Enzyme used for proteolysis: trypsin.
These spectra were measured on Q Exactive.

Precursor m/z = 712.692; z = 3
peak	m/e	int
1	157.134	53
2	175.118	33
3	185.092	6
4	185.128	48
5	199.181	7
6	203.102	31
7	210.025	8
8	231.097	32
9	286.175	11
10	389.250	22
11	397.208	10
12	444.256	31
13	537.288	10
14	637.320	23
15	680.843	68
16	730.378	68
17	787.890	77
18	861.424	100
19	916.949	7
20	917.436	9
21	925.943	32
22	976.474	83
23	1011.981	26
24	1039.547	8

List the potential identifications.
LATEFDVSAEADNLRDTIR - 99%

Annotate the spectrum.
157.134 a(2), 175.118 y(1), 185.128 b(2), 203.102 internal TE-CO, 231.097 internal TE, 286.175 b(3), 389.250 y(3), 397.208 b(4)-H2O, 444.256 y(7) 2+, 537.288 y(9) 2+, 680.843 y(12) 2+, 730.378 y(13) 2+, 787.890 y(14) 2+, 861.424 y(15) 2+, 917.436 y(16)-NH3 2+, 925.943 y(16) 2+, 976.474 y(17) 2+, 1011.981 y(18) 2+

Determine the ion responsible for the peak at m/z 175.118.
m/z 175.118 is labelled y(1), which refers to the last residue (R), charge 1+.